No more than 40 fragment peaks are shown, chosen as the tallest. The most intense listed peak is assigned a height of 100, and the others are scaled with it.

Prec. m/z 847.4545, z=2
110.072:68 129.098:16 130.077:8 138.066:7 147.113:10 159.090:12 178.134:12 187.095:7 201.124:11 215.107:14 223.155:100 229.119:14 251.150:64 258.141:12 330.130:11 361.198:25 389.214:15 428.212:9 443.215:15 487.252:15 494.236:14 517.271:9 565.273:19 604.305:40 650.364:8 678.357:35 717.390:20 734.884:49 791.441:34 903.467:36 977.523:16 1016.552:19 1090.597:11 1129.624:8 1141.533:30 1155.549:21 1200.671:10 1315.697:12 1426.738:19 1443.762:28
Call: HIQDALIWLSQNQK
Certainty: 99%
Mods: none
Monoisotopic mass: 1692.8948 Da
Share of listed intensity explained: 73%
Cleavages seen: 11 of 13
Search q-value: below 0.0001
Neutral mass: 1692.894 Da
Order taken from the database: H1-I2, N12-Q13
Explained peaks: 223.155 a2; 110.072 imm. H; 251.150 b2; 604.305 y5; 903.467 y7; 678.357 b6; 791.441 b7; 1443.762 y12; 361.198 b3-H2O; 717.390 y6; 565.273 b5; 1016.552 y8; 1426.738 y12-NH3; 977.523 b8; 389.214 y3; 494.236 b4; 1315.697 y11; 159.090 imm. W; 1090.597 b9; 201.124 int LS; 147.113 y1; 1200.671 y10; 428.212 int IQDA; 517.271 y4; 650.364 a6

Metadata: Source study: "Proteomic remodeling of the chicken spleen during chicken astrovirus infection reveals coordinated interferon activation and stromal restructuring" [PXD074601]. The origin of the sample is Gallus gallus. The sample: strain: specific-pathogen-free White Leghorn; material: spleen; time: 4 days post-infection. The digest was prepared with trypsin. What were the spectra measured on? Q Exactive.